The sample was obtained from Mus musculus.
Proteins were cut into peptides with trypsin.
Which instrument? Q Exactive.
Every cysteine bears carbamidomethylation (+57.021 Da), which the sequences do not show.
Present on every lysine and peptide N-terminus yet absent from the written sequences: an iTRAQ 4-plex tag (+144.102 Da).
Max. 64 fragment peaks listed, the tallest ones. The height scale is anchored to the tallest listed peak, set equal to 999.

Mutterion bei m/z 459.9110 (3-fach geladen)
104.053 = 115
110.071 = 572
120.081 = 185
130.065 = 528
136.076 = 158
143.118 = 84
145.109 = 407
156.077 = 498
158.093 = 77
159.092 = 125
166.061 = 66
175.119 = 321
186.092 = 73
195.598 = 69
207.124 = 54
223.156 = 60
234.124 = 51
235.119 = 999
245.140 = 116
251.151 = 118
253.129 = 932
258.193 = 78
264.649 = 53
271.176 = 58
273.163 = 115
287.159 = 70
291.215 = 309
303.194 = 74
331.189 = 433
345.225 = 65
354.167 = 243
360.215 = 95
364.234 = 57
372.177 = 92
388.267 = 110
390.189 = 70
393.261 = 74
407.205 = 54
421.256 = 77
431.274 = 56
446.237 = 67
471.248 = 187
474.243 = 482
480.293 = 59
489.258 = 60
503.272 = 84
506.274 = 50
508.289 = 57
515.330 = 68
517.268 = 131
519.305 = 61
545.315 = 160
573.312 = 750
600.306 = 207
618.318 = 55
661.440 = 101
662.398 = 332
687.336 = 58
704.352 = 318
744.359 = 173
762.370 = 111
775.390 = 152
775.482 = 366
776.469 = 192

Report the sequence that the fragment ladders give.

For the precursor at m/z 459.9110 in charge state 3+, the neutral mass is 1376.711 Da.

y series, C-terminal end first, starting from the mass of water plus a proton (19.018):
y1 156.077: +137.059 = H
y2 253.129: +97.052 = P
y3 390.189: +137.060 = H
y4 503.272: +113.083 = L/I
From the last y ion to the intact peptide (MH+): 874.45 = a gap, left open

b-ion series, N-terminus onward, starting at 1.007 (a proton):
b1 331.189: +330.182 = W with the terminal +144.10
b2 517.268: +186.079 = W
b3 618.318: +101.050 = T
b5 762.370: +144.052 = a gap (could be G + S, in either order)

Between the cleavages of b 762.370 and y 503.272, by the precursor mass: 113.08 = L/I

What the steps support is WWT<144.052>LLHPH; they leave the rest open. L = Leu or Ile.

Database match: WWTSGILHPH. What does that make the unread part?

The gap of 144.052 is SG, calculated 144.053.
Its calculated mass is 1376.711 Da, and the precursor gives 1376.711.

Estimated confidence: firm
Ion assignments:
156.077 y1
253.129 y2
390.189 y3
195.598 y3++
503.272 y4
331.189 b1
517.268 b2
618.318 b3
762.370 b5
235.119 y2-H2O
372.177 y3-H2O
600.306 b3-H2O
687.336 b4-H2O
744.359 b5-H2O
303.194 a1
364.234 ILH internal
421.256 GILH internal
110.071 H immonium
159.092 W immonium
145.109 intact tag